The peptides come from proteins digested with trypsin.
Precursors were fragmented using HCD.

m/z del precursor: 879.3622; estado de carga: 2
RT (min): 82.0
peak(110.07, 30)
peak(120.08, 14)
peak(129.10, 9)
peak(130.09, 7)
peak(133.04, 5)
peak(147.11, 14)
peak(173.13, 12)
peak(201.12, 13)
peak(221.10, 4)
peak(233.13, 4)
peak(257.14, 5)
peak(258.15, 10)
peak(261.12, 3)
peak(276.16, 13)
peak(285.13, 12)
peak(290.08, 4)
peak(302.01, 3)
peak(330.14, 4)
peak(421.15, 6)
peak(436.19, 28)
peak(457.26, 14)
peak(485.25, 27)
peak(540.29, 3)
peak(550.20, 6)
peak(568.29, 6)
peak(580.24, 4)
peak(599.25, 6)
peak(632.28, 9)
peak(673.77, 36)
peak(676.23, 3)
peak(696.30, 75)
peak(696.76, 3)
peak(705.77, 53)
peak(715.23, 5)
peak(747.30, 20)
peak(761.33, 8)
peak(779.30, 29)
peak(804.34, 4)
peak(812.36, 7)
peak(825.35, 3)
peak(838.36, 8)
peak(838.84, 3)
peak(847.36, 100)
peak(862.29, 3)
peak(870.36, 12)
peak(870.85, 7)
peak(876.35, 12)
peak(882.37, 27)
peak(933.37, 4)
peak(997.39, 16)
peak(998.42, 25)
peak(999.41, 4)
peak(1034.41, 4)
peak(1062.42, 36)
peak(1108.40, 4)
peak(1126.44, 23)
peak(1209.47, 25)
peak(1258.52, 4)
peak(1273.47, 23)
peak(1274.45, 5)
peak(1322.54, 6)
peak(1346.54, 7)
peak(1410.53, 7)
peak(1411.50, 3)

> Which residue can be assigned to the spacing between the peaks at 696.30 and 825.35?
Gap of 129.05 observed, consistent with residue mass 129.04 for glutamate (E).

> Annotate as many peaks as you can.
147.11 = y_1 | 276.16 = y_2 | 436.19 = y_3 | 599.25 = y_4 | 696.30 = y_5 | 825.35 = y_6 | 882.37 = y_7 | 997.39 = y_8 | 1126.44 = y_9 | 1273.47 = y_10 | 1410.53 = y_11 | 705.77 = y_11²⁺ | 779.30 = y_12²⁺ | 201.12 = b_2 | 485.25 = b_4 | 632.28 = b_5 | 761.33 = b_6 | 876.35 = b_7 | 933.37 = b_8 | 1062.42 = b_9 | 580.24 = b_10²⁺ | 1322.54 = b_11 | 129.10 = y_1-H2O | 130.09 = y_1-NH3 | 258.15 = y_2-H2O | 1209.47 = y_10-CH4SO | 1346.54 = y_11-CH4SO | 673.77 = y_11-CH4SO²⁺ | 696.76 = y_11-H2O²⁺ | 747.30 = y_12-CH4SO²⁺ | 568.29 = b_5-CH4SO | 812.36 = b_7-CH4SO | 998.42 = b_9-CH4SO | 173.13 = a_2 | 457.26 = a_4 | 847.36 = precursor-CH4SO²⁺ | 870.36 = precursor-H2O²⁺ | 870.85 = precursor-NH3²⁺ | 233.13 = int PY-CO | 257.14 = int FH-CO | 261.12 = int PY | 285.13 = int FH | 290.08 = int C[Carbamidomethyl]E | 550.20 = int EPYC[Carbamidomethyl] | 110.07 = Imm-H | 120.08 = Imm-F | 133.04 = Imm-C(cam)

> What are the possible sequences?
SLFHM[Oxidation]EDGEPYC[Carbamidomethyl]EK - 99%

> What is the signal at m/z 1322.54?
The peak at m/z 1322.54 belongs to b_11, i.e. the first 11 residues (SLFHMEDGEPY), charge 1+.